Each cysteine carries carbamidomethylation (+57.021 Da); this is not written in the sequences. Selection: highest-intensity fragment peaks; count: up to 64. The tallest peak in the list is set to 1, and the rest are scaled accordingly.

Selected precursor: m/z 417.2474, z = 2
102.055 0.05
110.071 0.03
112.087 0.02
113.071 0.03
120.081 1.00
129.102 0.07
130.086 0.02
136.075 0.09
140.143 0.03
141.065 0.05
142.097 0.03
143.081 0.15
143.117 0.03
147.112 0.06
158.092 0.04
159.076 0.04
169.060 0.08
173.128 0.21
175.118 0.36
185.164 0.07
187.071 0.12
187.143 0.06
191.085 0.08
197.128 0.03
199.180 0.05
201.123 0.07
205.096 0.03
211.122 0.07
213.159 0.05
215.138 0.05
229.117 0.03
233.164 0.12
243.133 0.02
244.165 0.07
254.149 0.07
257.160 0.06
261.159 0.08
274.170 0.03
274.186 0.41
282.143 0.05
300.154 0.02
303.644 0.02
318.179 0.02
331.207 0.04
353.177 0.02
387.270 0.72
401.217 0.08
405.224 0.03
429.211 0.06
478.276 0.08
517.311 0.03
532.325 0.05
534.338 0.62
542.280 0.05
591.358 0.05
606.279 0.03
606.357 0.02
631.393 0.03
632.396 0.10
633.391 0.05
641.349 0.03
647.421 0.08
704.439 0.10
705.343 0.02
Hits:
#1 EGLFLVR (99%)
PTMs: none | Formula: C39H64N10O10 | Error: -0.5 ppm | Share of listed intensity explained: 66% | Bonds covered: 6 of 6 | From protein: Tyrosine-protein kinase (LOC116303480, A0A6P8IPD1) | Neutral mass: 832.480 Da | Residues the ladder does not order: none
Annotation: y1 = 175.118, y2 = 274.186, y3 = 387.270, y4 = 534.338, y5 = 647.421, y6 = 704.439, b2 = 187.071, b3 = 300.154, y1-NH3 = 158.092, y2-NH3 = 257.160, y4-NH3 = 517.311, b2-H2O = 169.060, b3-H2O = 282.143, b4-H2O = 429.211, a1 = 102.055, a2 = 159.076, int. LV-CO = 185.164, int. LV = 213.159, int. LF-CO = 233.164, int. LF = 261.159, int. GLF = 318.179, immonium R-NH3 = 112.087, immonium F = 120.081

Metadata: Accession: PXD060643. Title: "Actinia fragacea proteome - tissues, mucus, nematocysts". Sample species: Actinia fragacea. Recorded for this sample: material: nematocysts; extract: SDT buffer protein extract, trypsin digest. The peptides result from digestion with trypsin. Data were collected on Q Exactive HF.